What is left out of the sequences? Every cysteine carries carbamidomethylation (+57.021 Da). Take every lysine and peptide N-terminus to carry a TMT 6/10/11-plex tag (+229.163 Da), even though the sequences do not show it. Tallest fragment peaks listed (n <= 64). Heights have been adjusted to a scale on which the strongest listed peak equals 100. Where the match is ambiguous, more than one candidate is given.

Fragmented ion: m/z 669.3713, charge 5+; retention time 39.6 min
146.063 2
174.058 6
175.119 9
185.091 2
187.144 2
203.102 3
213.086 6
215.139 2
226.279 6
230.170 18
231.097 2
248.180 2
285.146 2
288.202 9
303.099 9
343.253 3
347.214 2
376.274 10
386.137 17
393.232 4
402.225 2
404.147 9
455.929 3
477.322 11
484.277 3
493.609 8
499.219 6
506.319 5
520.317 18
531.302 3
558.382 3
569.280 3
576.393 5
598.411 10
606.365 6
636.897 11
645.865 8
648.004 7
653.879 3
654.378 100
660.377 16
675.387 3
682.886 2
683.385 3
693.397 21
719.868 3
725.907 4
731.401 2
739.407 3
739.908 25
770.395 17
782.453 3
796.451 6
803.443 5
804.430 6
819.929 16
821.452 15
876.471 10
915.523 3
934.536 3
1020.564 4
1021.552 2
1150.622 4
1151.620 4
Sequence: SHDLKPNGGNILVTEENKEEYIR (0.99)
PTMs: only the fixed ones | Calculated mass: 3341.8188 Da | Mass error: +0.4 ppm | Matched intensity: 52% | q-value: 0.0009 | From protein: E3 ubiquitin-protein ligase Itchy homolog (ITCH, Q96J02) | Protein's organism: Homo sapiens | Neutral mass: 3341.820 Da
Assigned peaks: 175.12 y1; 203.10 internal-TE-CO; 213.09 internal-TE-H2O; 230.17 tag ion; 231.10 internal-TE; 285.15 b3(2+); 288.20 y2; 347.21 b5(3+); 493.61 b10(3+); 520.32 b5(2+); 531.30 b11(3+); 645.87 b8-NH3(2+); 654.38 b8(2+); 682.89 b9(2+); 683.39 b9(2+) M+1; 719.87 y9(2+); 731.40 b10-NH3(2+); 739.91 b10(2+); 770.40 y10(2+); 796.45 b11(2+); 819.93 y11(2+); 876.47 y12(2+)

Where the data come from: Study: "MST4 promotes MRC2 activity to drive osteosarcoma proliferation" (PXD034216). The biological source of the sample is Homo sapiens. The sample: strain: SaOS-2; material: osteosarcoma cells; tmt mix: MST4 overexpression and empty vector control, three replicates each. Proteins were digested with trypsin. Instrument: Orbitrap Fusion; fragmentation: HCD.